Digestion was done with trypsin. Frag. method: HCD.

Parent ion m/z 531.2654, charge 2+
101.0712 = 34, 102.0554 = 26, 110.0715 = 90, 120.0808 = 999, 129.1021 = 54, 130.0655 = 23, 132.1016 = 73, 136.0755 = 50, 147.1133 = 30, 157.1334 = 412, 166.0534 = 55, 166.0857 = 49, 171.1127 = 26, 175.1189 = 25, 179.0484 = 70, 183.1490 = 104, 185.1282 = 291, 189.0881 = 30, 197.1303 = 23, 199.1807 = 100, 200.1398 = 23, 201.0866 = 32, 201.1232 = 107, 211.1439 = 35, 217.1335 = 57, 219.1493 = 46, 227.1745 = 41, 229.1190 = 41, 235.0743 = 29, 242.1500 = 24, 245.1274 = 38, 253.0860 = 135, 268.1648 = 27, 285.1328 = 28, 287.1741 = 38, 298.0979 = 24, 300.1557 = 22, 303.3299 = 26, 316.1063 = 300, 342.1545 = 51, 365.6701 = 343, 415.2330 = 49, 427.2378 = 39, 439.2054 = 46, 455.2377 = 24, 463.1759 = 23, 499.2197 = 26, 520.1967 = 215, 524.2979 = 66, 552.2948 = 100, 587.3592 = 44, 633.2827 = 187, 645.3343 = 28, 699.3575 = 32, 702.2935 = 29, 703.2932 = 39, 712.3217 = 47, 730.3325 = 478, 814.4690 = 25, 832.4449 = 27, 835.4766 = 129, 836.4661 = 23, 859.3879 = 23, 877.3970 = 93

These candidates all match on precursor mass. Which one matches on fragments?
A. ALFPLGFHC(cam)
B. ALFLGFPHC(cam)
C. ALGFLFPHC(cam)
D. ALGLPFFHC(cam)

Candidate A: ALFPLGFHC(cam).

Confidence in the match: firm, 99%
Assignments: 110.0715 -> Imm-H, 120.0808 -> Imm-F, 157.1334 -> a2, 171.1127 -> int. LG, 179.0484 -> y1, 183.1490 -> int. PL-CO, 185.1282 -> b2, 211.1439 -> int. PL, 217.1335 -> int. FP-CO, 245.1274 -> int. FP, 268.1648 -> int. PLG, 285.1328 -> int. FH, 298.0979 -> y2-H2O, 316.1063 -> y2, 342.1545 -> int. GFH, 365.6701 -> y6^2, 415.2330 -> int. FPLG, 439.2054 -> y7^2, 455.2377 -> int. LGFH, 463.1759 -> y3, 520.1967 -> y4, 552.2948 -> int. PLGFH, 633.2827 -> y5, 730.3325 -> y6, 877.3970 -> y7